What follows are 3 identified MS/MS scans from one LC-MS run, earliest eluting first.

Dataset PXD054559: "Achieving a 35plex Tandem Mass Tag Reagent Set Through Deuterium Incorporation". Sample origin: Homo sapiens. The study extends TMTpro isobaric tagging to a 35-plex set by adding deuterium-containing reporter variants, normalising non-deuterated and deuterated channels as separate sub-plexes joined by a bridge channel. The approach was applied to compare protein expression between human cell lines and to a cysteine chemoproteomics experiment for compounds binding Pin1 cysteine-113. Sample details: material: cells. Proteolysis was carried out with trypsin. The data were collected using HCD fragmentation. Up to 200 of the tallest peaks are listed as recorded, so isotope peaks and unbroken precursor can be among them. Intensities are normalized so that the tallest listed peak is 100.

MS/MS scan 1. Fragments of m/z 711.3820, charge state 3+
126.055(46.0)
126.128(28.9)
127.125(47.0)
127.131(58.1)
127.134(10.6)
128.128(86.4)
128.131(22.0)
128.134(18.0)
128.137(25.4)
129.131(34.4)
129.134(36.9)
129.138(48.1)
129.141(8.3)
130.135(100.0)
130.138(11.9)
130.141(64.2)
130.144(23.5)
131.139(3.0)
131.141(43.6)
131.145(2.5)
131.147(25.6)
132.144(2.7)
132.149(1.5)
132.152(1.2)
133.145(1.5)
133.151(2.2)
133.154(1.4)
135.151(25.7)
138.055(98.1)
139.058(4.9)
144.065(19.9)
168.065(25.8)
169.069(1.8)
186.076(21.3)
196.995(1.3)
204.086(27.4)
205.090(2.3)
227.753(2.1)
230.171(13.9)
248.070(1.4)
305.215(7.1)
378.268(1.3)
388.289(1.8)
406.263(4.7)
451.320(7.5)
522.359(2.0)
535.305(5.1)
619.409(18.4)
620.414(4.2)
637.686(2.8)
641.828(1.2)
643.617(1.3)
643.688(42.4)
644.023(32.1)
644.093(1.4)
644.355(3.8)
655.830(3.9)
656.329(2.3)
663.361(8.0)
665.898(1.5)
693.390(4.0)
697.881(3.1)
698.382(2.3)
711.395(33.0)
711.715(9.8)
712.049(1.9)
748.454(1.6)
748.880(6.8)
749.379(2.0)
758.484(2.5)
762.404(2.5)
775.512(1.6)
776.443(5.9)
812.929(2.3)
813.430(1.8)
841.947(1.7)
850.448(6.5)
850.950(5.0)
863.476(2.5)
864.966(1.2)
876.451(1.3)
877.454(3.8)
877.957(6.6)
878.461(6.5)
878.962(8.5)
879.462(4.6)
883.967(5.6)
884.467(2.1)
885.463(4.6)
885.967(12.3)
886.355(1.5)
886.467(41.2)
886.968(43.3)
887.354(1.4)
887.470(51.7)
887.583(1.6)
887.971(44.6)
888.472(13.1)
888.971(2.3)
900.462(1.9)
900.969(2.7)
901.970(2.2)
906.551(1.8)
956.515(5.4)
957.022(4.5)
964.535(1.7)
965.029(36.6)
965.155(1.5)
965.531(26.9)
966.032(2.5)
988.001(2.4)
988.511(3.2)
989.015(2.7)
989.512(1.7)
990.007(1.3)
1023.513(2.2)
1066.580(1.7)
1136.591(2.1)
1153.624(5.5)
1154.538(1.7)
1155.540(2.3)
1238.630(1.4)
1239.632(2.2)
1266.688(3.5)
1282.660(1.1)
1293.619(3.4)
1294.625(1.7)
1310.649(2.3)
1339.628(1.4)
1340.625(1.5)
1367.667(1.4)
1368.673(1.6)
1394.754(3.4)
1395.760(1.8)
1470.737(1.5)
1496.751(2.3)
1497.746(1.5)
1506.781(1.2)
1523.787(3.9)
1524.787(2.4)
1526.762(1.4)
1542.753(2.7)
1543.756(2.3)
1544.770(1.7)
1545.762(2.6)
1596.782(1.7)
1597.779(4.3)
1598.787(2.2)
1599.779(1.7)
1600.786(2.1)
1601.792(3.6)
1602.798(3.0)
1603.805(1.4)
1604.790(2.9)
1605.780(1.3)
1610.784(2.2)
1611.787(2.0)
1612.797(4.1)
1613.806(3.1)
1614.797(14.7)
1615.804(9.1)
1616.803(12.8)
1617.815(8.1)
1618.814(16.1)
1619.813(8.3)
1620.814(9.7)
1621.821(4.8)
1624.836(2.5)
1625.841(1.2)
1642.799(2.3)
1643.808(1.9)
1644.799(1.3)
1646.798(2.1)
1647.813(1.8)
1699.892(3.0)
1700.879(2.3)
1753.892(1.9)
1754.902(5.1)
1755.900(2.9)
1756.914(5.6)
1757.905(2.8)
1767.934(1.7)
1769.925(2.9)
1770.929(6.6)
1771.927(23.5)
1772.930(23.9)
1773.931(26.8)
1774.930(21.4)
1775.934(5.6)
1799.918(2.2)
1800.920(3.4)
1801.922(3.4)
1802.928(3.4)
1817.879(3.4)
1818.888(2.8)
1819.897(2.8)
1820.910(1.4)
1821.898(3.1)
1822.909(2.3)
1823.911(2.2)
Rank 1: (tmtpro)-TEQLSC(cam)MRPAK(tmtpro) + O-linked sugar of composition HexNAc1 (+203.079 Da) (site open) (0.90)
Precursor neutral mass: 2131.124 Da
Interpreted peaks:
m/z 130.14: reporter
m/z 138.06: ox HexNAc fragment
m/z 128.13: reporter
m/z 130.14: reporter
m/z 127.13: reporter
m/z 129.14: reporter
m/z 127.13: reporter
m/z 131.14: reporter
m/z 643.69: Y0^3
m/z 129.13: reporter
m/z 965.03: Y0^2
m/z 129.13: reporter
m/z 644.02: Y0^3 iso1
m/z 126.13: reporter
m/z 204.09: ox HexNAc
m/z 965.53: Y0^2 iso1
m/z 168.07: ox HexNAc-2H2O
m/z 135.15: reporter
m/z 131.15: reporter
m/z 128.14: reporter
m/z 130.14: reporter
m/z 128.13: reporter
m/z 186.08: ox HexNAc-H2O
m/z 144.07: ox HexNAc fragment
m/z 619.41: y3
m/z 128.13: reporter
m/z 130.14: reporter
m/z 127.13: reporter
m/z 129.14: reporter
m/z 663.36: b3
m/z 451.32: y1
m/z 305.22: whole tag
m/z 776.44: b4
m/z 1153.62: y7
m/z 535.31: b2
m/z 139.06: ox HexNAc fragment iso1
m/z 406.26: b1
m/z 620.41: y3 iso1
m/z 1523.79: y10
m/z 655.83: b8^2
m/z 644.36: Y0^3 iso2
m/z 1266.69: y8
m/z 1293.62: b8-17
m/z 1394.75: y9
m/z 697.88: y9^2
m/z 131.14: reporter
m/z 132.14: reporter
m/z 758.48: y4-17
m/z 863.48: b5
m/z 131.15: reporter
m/z 966.03: Y0^2 iso2
m/z 762.40: y10^2
m/z 1524.79: y10 iso1
m/z 1310.65: b8
m/z 698.38: y9^2 iso1
m/z 656.33: b8^2 iso1
m/z 1155.54: b7 iso1
m/z 205.09: ox HexNAc iso1
m/z 133.15: reporter
m/z 1023.51: b6
m/z 1136.59: y7-17
m/z 522.36: y2
m/z 1395.76: y9 iso1
m/z 906.55: y5
m/z 169.07: ox HexNAc-2H2O iso1
m/z 1294.63: b8-17 iso1
m/z 1066.58: y6
m/z 1154.54: b7
m/z 748.45: a4
m/z 775.51: y4
m/z 133.15: reporter
m/z 132.15: reporter
m/z 133.15: reporter
m/z 248.07: int. SC(cam)
m/z 132.15: reporter
m/z 1282.66: a8

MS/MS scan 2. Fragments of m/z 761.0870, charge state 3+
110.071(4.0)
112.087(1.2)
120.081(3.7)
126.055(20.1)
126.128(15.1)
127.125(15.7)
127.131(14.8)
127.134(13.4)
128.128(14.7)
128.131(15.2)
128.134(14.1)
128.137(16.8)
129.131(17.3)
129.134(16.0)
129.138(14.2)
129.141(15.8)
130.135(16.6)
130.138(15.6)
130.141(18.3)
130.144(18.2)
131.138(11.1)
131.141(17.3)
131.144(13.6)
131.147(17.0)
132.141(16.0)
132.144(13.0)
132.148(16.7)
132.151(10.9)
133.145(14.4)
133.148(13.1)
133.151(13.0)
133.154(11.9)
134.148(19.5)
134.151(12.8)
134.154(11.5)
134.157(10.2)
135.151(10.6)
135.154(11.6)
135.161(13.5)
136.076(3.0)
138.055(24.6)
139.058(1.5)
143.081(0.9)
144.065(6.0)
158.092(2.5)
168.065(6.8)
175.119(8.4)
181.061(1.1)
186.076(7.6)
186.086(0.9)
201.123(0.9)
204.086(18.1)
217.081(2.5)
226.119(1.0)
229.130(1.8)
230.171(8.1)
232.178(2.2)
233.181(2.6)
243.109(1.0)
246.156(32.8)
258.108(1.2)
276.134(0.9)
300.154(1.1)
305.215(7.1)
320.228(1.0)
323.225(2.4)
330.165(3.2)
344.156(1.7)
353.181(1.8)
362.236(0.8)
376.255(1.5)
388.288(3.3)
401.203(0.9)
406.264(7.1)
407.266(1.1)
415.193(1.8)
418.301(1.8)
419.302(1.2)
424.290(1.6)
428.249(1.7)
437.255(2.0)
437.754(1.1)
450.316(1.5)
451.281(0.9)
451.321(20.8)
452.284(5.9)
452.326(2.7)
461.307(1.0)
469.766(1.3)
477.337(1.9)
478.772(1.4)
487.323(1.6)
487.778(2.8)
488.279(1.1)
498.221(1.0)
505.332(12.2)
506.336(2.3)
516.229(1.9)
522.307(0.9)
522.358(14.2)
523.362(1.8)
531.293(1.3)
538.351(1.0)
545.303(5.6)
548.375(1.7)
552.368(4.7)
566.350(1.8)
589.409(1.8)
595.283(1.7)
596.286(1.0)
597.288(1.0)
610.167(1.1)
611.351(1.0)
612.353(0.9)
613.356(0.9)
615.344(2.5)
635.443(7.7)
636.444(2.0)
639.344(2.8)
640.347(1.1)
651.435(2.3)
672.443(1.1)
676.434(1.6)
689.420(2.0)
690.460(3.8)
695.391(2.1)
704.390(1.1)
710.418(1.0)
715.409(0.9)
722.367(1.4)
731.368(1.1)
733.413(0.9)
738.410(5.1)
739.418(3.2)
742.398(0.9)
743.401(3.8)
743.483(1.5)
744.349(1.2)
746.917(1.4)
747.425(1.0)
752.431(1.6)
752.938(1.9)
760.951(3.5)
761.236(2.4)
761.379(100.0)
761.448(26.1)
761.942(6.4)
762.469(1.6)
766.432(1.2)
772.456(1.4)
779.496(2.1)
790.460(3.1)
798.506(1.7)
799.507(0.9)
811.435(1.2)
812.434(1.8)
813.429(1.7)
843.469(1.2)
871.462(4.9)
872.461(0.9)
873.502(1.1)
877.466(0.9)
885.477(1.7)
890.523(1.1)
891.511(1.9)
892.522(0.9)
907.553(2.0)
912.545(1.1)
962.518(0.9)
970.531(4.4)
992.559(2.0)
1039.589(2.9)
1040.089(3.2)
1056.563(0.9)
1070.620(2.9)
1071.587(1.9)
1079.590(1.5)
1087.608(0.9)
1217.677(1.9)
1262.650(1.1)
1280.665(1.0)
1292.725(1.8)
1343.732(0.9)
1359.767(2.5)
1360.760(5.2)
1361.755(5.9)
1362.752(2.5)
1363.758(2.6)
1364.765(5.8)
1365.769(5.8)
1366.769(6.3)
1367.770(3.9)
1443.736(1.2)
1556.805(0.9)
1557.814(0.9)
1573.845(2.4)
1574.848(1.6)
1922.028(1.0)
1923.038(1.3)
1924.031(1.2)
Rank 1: (tmtpro)-TVPSTTTSSNYLAK(tmtpro) + O-linked sugar of composition HexNAc1 (+203.079 Da) (site open) (0.90)
Precursor neutral mass: 2280.239 Da
Interpreted peaks:
m/z 138.06: ox HexNAc fragment
m/z 451.32: y1
m/z 134.15: reporter
m/z 130.14: reporter
m/z 130.14: reporter
m/z 204.09: ox HexNAc
m/z 129.13: reporter
m/z 131.14: reporter
m/z 131.15: reporter
m/z 128.14: reporter
m/z 132.15: reporter
m/z 130.14: reporter
m/z 129.13: reporter
m/z 132.14: reporter
m/z 129.14: reporter
m/z 127.13: reporter
m/z 130.14: reporter
m/z 128.13: reporter
m/z 126.13: reporter
m/z 127.13: reporter
m/z 128.13: reporter
m/z 133.15: reporter
m/z 129.14: reporter
m/z 522.36: y2
m/z 128.13: reporter
m/z 131.14: reporter
m/z 135.16: reporter
m/z 127.13: reporter
m/z 133.15: reporter
m/z 133.15: reporter
m/z 132.14: reporter
m/z 134.15: reporter
m/z 505.33: b2
m/z 133.15: reporter
m/z 135.15: reporter
m/z 134.15: reporter
m/z 131.14: reporter
m/z 132.15: reporter
m/z 135.15: reporter
m/z 134.16: reporter
m/z 635.44: y3
m/z 186.08: ox HexNAc-H2O
m/z 305.22: whole tag
m/z 406.26: b1
m/z 168.07: ox HexNAc-2H2O
m/z 144.07: ox HexNAc fragment
m/z 1040.09: Y0^2 iso1
m/z 790.46: b5
m/z 136.08: imm. Y
m/z 1039.59: Y0^2
m/z 452.33: y1 iso1
m/z 1573.85: y12
m/z 506.34: b2 iso1
m/z 695.39: y10^2
m/z 992.56: b7
m/z 689.42: b4
m/z 636.44: y3 iso1
m/z 477.34: a2
m/z 891.51: b6
m/z 523.36: y2 iso1
m/z 798.51: y4
m/z 487.32: b2-18
m/z 762.47: a5
m/z 1574.85: y12 iso1
m/z 1079.59: b8
m/z 139.06: ox HexNAc fragment iso1
m/z 772.46: b5-18
m/z 1443.74: b11
m/z 1262.65: b10-18
m/z 407.27: b1 iso1
m/z 799.51: y4 iso1
m/z 892.52: b6 iso1

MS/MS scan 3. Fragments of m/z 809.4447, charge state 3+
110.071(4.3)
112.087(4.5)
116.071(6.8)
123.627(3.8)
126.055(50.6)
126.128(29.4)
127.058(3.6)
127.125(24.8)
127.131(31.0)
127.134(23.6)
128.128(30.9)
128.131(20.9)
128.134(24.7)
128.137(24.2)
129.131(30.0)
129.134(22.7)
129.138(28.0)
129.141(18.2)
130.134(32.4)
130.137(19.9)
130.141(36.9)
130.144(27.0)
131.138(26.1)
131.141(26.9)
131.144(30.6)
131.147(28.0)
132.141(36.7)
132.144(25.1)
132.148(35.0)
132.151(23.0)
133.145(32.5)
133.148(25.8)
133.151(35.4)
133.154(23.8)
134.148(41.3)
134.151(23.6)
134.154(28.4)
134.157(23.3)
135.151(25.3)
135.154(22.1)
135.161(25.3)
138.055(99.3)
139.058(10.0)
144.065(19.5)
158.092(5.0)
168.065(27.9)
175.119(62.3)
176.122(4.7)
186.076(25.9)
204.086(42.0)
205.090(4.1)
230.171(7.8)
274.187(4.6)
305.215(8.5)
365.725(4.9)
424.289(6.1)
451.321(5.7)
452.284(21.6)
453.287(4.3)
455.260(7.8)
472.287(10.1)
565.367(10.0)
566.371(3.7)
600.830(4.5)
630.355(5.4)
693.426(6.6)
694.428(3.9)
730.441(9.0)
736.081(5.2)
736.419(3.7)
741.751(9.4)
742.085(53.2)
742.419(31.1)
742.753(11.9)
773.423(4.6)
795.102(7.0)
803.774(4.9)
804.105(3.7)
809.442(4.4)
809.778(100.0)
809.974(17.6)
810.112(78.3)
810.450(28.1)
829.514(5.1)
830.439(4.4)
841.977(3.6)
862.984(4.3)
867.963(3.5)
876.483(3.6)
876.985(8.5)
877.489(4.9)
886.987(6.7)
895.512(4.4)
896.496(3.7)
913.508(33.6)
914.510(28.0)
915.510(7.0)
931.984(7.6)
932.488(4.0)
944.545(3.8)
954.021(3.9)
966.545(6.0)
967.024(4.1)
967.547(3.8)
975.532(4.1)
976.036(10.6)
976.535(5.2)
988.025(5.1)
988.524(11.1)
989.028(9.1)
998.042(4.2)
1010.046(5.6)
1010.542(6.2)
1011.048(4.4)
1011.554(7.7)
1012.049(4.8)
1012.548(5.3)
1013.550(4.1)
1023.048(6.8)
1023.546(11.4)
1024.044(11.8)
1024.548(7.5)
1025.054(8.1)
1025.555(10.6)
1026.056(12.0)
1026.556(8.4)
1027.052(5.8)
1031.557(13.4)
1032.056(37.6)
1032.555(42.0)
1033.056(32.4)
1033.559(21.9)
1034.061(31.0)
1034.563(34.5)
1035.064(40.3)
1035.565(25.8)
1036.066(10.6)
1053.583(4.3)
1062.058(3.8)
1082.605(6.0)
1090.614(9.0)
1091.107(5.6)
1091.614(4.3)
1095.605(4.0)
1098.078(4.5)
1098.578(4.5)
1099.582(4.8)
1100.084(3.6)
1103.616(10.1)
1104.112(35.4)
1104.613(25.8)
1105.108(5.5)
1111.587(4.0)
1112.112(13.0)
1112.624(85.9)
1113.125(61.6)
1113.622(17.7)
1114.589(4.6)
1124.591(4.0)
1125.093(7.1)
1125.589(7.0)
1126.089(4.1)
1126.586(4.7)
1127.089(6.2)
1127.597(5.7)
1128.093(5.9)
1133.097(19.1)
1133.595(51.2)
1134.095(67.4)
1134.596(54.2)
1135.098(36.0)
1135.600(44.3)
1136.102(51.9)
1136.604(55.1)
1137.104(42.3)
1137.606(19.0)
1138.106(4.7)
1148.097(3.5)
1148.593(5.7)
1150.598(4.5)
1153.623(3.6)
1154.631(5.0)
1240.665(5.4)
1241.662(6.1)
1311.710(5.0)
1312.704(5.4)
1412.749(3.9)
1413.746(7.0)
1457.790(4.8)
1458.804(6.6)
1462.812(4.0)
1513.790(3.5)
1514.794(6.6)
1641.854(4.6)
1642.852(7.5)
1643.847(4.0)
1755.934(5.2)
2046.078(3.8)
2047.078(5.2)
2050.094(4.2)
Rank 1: (tmtpro)-FIQTTASTRPSVSAPTVR plus O-linked sugar of composition HexNAc1 (+203.079 Da), site not determined (0.90)
Precursor neutral mass: 2425.312 Da
Interpreted peaks:
m/z 138.06: ox HexNAc fragment
m/z 175.12: y1
m/z 204.09: ox HexNAc
m/z 134.15: reporter
m/z 130.14: reporter
m/z 132.14: reporter
m/z 133.15: reporter
m/z 132.15: reporter
m/z 913.51: y9
m/z 133.15: reporter
m/z 130.13: reporter
m/z 127.13: reporter
m/z 128.13: reporter
m/z 131.14: reporter
m/z 129.13: reporter
m/z 126.13: reporter
m/z 134.15: reporter
m/z 129.14: reporter
m/z 914.51: y9 iso1
m/z 131.15: reporter
m/z 168.07: ox HexNAc-2H2O
m/z 130.14: reporter
m/z 131.14: reporter
m/z 131.14: reporter
m/z 186.08: ox HexNAc-H2O
m/z 133.15: reporter
m/z 135.16: reporter
m/z 135.15: reporter
m/z 132.14: reporter
m/z 127.13: reporter
m/z 128.13: reporter
m/z 128.14: reporter
m/z 133.15: reporter
m/z 134.15: reporter
m/z 127.13: reporter
m/z 134.16: reporter
m/z 132.15: reporter
m/z 129.13: reporter
m/z 135.15: reporter
m/z 452.28: b1
m/z 128.13: reporter
m/z 130.14: reporter
m/z 144.07: ox HexNAc fragment
m/z 129.14: reporter
m/z 1112.11: Y0^2
m/z 472.29: y4
m/z 139.06: ox HexNAc fragment iso1
m/z 565.37: b2
m/z 741.75: Y0^3
m/z 305.22: whole tag
m/z 455.26: y4-17
m/z 1642.85: y16-17 iso1
m/z 915.51: y9 iso2
m/z 693.43: b3
m/z 1241.66: y12-17 iso1
m/z 424.29: a1
m/z 966.55: b6
m/z 1312.70: y13-17 iso1
m/z 630.36: y6
m/z 1240.67: y12-17
m/z 1311.71: y13-17
m/z 158.09: y1-17
m/z 1154.63: b8
m/z 176.12: y1 iso1
m/z 274.19: y2
m/z 1641.85: y16-17
m/z 112.09: imm. R-17
m/z 809.44: precursor^3
m/z 895.51: b5
m/z 453.29: b1 iso1
m/z 1053.58: b7
m/z 975.53: b16^2
m/z 205.09: ox HexNAc iso1
m/z 967.02: b16-17^2
m/z 1643.85: y16-17 iso2
m/z 694.43: b3 iso1
m/z 1412.75: y14-17
m/z 967.55: b6 iso1
m/z 566.37: b2 iso1
m/z 1153.62: y11-17
m/z 876.48: b14^2
m/z 1513.79: y15-17
m/z 867.96: b14-17^2